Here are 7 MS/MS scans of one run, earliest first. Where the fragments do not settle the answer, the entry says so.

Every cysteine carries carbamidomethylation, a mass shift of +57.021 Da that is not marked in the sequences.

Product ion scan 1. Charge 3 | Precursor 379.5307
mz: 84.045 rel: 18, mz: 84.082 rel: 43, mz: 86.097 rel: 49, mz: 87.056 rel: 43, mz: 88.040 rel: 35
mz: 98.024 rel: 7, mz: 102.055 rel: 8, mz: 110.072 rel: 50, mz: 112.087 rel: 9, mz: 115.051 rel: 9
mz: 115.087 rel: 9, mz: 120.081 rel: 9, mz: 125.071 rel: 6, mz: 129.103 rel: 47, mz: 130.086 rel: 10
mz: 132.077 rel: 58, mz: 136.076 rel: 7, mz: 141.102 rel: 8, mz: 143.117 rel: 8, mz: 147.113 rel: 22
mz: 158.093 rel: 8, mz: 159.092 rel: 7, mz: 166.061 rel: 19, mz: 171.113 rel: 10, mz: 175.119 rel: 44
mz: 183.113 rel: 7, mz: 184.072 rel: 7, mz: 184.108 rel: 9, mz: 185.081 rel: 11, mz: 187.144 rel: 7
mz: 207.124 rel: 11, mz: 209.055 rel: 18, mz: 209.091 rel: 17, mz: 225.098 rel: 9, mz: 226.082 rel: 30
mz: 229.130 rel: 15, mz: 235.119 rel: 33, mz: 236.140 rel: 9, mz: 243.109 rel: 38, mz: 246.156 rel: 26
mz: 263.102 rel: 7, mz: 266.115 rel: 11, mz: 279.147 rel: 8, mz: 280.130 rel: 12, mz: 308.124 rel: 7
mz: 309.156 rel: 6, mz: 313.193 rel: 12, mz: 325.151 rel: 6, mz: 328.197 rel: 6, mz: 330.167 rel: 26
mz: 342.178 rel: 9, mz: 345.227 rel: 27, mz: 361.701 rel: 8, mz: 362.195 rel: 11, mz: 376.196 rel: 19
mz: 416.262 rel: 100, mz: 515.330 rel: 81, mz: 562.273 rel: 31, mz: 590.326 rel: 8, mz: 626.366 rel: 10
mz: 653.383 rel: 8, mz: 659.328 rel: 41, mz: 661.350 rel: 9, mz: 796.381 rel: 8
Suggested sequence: NKPHPWNSR with an M+1 precursor (prob. 98%)
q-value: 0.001 | Residues the ladder does not order: N1-P3, N7-S8
Ion assignments:
110.072: immonium H
175.119: y1
84.082: immonium K-17
87.056: a1
659.328: y5
562.273: y4
330.167: y5^2
376.196: y3
112.087: immonium R-17
158.093: y1-17
796.381: y6
279.147: b5-17^2
159.092: immonium W

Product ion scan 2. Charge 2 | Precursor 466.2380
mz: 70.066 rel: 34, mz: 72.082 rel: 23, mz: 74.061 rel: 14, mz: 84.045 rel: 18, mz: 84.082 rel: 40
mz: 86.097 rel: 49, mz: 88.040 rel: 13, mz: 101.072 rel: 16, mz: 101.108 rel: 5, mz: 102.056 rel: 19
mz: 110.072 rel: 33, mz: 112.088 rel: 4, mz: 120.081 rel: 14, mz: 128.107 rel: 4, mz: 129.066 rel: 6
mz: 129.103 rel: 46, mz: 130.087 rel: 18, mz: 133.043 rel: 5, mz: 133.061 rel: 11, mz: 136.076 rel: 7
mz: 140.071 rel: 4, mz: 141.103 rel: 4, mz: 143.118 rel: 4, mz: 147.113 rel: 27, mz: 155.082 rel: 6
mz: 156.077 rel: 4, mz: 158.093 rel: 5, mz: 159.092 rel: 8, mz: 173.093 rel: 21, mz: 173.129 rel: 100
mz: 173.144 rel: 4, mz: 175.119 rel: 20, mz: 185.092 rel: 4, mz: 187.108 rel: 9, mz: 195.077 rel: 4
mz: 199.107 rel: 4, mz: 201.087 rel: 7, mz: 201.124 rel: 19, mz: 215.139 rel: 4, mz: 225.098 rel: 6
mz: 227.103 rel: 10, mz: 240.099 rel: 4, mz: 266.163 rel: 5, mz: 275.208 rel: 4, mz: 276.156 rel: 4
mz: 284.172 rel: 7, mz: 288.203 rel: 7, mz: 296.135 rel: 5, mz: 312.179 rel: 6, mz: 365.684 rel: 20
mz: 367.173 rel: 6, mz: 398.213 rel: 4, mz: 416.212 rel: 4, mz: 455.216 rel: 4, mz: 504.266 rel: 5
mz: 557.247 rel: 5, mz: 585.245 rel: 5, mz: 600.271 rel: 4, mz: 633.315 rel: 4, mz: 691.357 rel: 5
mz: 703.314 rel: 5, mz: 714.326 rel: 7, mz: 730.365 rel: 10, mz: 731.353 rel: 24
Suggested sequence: TVGEFNHK (prob. 95%)
Mass error: +5.9 ppm | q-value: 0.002 | Termini: one end was not made by the enzyme | Residues the ladder does not order: T1-V2, G3-F5
Ion assignments:
173.129: a2
129.103: y1-18
84.082: immonium K-17
110.072: immonium H
147.113: y1
731.353: y6
72.082: immonium V
102.056: immonium E
201.124: b2
84.045: immonium E-18
130.087: y1-17
120.081: immonium F
74.061: a1
714.326: y6-17
284.172: y2
101.108: immonium K
266.163: y2-18
398.213: y3

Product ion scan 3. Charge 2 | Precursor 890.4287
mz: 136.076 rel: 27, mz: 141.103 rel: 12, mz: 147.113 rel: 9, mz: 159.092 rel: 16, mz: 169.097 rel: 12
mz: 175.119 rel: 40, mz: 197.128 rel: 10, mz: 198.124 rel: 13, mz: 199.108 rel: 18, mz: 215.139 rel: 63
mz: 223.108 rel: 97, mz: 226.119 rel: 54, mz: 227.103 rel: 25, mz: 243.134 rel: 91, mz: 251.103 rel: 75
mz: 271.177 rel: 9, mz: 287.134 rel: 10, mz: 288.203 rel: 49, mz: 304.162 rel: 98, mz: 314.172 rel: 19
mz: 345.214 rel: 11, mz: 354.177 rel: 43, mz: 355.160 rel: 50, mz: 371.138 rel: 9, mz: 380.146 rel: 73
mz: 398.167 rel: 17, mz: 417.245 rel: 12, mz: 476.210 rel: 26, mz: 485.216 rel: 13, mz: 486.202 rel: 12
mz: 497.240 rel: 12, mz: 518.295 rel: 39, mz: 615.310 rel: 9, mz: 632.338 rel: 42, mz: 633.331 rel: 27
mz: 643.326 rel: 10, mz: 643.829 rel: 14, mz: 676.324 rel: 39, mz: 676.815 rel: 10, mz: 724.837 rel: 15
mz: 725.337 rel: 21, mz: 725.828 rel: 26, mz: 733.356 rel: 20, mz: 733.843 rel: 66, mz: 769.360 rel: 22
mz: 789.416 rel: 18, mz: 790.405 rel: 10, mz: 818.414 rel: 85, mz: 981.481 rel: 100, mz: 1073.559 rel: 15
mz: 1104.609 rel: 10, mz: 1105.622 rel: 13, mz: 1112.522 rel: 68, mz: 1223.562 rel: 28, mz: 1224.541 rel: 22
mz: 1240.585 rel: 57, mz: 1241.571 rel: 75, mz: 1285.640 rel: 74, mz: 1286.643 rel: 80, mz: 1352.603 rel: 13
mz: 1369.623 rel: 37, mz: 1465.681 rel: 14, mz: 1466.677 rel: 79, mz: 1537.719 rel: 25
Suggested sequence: LEAPQ[Deamidated]QMYWNTELR (prob. 55%) or LEAPQQ[Deamidated]MYWNTELR (prob. 45%)
These differ only in where the modification sits.
Ion assignments under the best match:
981.481: y7
243.134: b2
818.414: y6
1466.677: y11
1112.522: y8
733.843: y11^2
215.139: a2
1240.585: y9
355.160: int(PQ[Deamidated]Q)
288.203: y2
632.338: y5
175.119: y1
518.295: y4
1369.623: y10
1223.562: y9-17
136.076: immonium Y
1537.719: y12
227.103: int(PQ[Deamidated])
769.360: y12^2
725.337: y11-18^2+i
314.172: b3
199.108: int(PQ[Deamidated]-28)
159.092: immonium W
724.837: y11-18^2
1352.603: y10-17
486.202: int(PQ[Deamidated]QM)
141.103: int(AP-28)
169.097: int(AP)
417.245: y3
615.310: y5-17
271.177: y2-17

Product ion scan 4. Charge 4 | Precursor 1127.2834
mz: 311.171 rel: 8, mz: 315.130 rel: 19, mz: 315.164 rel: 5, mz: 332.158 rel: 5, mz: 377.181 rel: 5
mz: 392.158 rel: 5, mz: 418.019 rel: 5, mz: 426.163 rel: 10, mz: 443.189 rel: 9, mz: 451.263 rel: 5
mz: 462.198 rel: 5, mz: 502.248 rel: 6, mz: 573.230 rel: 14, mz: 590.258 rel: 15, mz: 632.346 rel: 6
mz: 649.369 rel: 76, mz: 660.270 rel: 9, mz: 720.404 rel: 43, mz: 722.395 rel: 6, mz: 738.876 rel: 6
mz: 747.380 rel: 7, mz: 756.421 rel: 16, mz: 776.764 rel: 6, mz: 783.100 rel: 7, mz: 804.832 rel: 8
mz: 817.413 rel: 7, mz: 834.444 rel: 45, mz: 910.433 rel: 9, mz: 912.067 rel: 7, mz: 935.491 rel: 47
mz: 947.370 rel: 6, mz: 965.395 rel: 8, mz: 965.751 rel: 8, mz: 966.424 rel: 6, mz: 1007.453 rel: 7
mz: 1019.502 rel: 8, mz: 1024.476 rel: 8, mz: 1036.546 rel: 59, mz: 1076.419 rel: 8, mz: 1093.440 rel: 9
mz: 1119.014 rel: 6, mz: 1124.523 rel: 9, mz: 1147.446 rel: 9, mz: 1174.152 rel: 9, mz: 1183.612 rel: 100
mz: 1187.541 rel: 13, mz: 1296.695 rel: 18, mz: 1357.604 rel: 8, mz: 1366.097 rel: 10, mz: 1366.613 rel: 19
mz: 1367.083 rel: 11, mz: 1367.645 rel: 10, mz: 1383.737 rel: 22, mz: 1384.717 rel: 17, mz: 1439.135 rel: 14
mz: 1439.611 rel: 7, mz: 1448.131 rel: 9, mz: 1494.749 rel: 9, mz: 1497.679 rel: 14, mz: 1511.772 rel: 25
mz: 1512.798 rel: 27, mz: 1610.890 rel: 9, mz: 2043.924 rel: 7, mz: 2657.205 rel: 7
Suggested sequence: QDAQFSCQQACGNLVSIHSIEENNYVQSLFTTNAPTYIR with an M+2 precursor (prob. 80%)
Ion assignments:
1183.612: y10
649.369: y5
1036.546: y9
935.491: y8
834.444: y7
720.404: y6
1511.772: y13
1383.737: y12
315.130: b3
1296.695: y11
590.258: b5
1439.135: b25-17^2
573.230: b5-17
1187.541: b21^2
1366.097: b24^2
426.163: b4-17
1147.446: b10-17
1494.749: y13-17
443.189: b4
660.270: b6-17
1093.440: b9
1076.419: b9-17
1019.502: y9-17
817.413: y7-17
947.370: b8-18
632.346: y5-17
451.263: y3
462.198: int(DAQF)
392.158: int(NNY)
315.164: int(VQS)
377.181: int(NYV)

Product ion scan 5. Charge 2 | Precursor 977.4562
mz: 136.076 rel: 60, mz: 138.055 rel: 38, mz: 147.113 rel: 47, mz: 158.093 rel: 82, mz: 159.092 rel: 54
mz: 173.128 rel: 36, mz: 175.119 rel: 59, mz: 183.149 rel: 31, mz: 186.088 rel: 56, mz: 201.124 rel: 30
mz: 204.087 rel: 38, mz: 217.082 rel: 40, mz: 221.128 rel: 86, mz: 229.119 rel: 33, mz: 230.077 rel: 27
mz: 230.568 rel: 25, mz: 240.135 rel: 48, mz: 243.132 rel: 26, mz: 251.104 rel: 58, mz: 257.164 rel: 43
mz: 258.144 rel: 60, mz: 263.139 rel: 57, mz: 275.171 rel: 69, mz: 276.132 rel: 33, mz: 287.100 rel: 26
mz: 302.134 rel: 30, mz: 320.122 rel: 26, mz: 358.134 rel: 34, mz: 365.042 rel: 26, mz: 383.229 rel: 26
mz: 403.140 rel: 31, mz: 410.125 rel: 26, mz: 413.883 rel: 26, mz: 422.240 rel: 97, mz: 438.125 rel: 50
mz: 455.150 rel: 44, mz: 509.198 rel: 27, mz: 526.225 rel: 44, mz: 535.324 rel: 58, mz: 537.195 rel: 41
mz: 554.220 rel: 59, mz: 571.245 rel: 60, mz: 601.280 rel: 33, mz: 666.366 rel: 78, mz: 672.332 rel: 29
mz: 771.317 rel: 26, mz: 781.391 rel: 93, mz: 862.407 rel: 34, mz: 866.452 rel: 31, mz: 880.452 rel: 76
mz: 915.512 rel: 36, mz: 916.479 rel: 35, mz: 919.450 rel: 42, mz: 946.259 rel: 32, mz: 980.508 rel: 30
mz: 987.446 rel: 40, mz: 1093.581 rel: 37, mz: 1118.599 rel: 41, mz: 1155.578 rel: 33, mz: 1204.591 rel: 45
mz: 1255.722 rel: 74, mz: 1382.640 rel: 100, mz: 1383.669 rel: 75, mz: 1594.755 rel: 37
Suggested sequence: NAGDNVCQNVVDMLFQK with an M+2 precursor (prob. 45%) or NAGDNVCQ[Deamidated]NVVDMLFQK with an M+1 precursor (prob. 40%) or NAGDNVCQN[Deamidated]VVDMLFQK with an M+1 precursor (prob. 10%)
Deamidation and a 13C precursor both add about 1 Da.
Ion assignments under the best match:
422.240: y3
781.391: y6
158.093: a2
666.366: y5
880.452: y7
275.171: y2
258.144: y2-17
571.245: b6
554.220: b6-17
535.324: y4
186.088: b2
147.113: y1
1204.591: y10-17
455.150: b5-17
1594.755: y13
1093.581: y9
358.134: b4
403.140: int(CQN)
287.100: int(GDN)

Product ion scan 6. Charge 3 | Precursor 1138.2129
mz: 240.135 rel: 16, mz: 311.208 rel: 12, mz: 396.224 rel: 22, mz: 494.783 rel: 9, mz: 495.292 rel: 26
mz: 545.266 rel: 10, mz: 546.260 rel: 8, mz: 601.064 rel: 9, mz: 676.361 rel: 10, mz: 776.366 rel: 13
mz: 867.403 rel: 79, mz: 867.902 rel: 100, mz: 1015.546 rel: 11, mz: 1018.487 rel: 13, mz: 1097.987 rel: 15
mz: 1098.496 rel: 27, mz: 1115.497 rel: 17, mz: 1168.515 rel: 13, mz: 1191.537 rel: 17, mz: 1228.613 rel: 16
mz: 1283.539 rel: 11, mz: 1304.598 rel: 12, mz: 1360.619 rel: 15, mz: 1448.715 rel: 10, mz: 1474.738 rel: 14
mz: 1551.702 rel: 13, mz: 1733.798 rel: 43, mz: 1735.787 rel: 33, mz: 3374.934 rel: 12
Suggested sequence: TLYANIQNLWCGAQNLGEHIDVEYGEFTR with an M+1 precursor (prob. 60%)
Ion assignments:
1098.496: y19^2+i
1115.497: y9
1097.987: y19^2
1360.619: b11-17
1551.702: y13
776.366: y13^2
1304.598: y22^2
676.361: b6
545.266: b5-18
546.260: b5-17

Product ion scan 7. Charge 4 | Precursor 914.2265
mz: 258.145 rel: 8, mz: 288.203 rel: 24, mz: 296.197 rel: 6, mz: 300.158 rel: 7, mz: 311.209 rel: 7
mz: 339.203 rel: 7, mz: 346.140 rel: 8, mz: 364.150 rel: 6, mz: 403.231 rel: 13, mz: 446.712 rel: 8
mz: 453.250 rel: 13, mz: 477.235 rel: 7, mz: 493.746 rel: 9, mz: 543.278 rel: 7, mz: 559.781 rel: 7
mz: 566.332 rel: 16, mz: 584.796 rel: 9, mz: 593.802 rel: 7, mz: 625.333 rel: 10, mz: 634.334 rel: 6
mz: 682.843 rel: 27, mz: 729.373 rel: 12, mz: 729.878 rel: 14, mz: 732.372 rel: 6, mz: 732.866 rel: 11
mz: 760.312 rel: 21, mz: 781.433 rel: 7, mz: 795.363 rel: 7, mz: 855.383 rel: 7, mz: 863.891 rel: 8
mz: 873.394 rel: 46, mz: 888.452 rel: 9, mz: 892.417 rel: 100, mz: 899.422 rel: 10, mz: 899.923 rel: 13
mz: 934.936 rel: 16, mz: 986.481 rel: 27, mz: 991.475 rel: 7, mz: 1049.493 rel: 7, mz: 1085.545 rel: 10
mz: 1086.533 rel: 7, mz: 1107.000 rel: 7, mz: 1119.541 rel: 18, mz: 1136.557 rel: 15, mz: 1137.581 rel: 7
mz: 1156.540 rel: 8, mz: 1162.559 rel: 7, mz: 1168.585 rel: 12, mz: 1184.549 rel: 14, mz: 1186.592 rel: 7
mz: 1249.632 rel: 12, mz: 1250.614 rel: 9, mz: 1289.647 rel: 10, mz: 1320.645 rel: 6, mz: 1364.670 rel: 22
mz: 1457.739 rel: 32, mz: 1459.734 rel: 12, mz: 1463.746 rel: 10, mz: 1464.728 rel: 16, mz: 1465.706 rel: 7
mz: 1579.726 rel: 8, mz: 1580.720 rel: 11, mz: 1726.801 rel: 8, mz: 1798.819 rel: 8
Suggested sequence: DTFLKPDFTALDVIAFGSSGIPAGINIPNYDDIR with an M+1 precursor (prob. 90%)
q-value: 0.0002 | Residues the ladder does not order: D1-F3, K5-A10, I14-I21, P22-A23, G24-I25, N26-I27, N29-D31, I33-R34
Ion assignments:
892.417: y7
1457.739: y13
682.843: b12^2
288.203: y2
1364.670: b12
1119.541: y9
566.332: int(PAGINI)
1136.557: b10
729.878: y13^2+i
403.231: y3
729.373: y13^2
1249.632: b11
1463.746: b13
1289.647: y11
625.333: b11^2
258.145: int(SGI)
346.140: b3-18
446.712: y7^2
559.781: b10-18^2
477.235: b4
795.363: y6
339.203: int(GIPA)
300.158: int(ALD)
364.150: b3
732.372: b13^2

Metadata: Cleavage enzyme: trypsin. Fragmentation was carried out by HCD.